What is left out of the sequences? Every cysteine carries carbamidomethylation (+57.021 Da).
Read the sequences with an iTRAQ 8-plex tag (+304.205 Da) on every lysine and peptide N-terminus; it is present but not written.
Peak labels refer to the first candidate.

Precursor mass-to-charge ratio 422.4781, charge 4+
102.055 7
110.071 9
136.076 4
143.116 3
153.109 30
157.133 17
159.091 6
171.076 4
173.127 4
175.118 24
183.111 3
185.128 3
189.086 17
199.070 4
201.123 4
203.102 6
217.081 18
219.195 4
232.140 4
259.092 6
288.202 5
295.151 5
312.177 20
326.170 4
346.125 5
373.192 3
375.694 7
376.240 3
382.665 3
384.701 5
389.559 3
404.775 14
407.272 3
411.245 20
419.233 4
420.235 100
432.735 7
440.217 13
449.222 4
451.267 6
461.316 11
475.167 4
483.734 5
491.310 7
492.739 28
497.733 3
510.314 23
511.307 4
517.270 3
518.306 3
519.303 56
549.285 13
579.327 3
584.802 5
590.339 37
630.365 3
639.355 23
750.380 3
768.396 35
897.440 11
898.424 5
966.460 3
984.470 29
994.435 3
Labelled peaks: 420.235 = b1, 519.303 = b2, 590.339 = b3, 768.396 = y6, 984.470 = y8, 492.739 = y8^2+, 175.118 = y1, 639.355 = y5, 510.314 = y4, 312.177 = y2, 411.245 = y3, 217.081 = SE internal, 157.133 = AL-28 internal, 189.086 = SE-28 internal, 440.217 = y7-18^2+, 549.285 = y9^2+, 897.440 = y7, 110.071 = immonium H, 491.310 = a2, 375.694 = y6-18^2+, 102.055 = immonium E, 259.092 = EE internal, 483.734 = y8-18^2+, 384.701 = y6^2+, 346.125 = SEE internal, 584.802 = y10^2+, 295.151 = y2-17, 173.127 = LS-28 internal, 449.222 = y7^2+, 475.167 = SEEE internal, 201.123 = LS internal, 199.070 = SE-18 internal, 966.460 = y8-18, 185.128 = AL internal, 750.380 = y6-18, 183.111 = LS-18 internal
Proposed peptide: DVALSEEEVVHR, 0.99
Calculated mass: 1685.8891 Da; Precursor mass error: -3.4 ppm; Bond coverage: 11 of 11

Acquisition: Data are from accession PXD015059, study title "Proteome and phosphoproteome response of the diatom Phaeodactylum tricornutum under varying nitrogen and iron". The sample was obtained from Phaeodactylum tricornutum. Sample conditions: material: cells; fraction: fraction 2. Mass spectrometer used: LTQ Orbitrap Velos.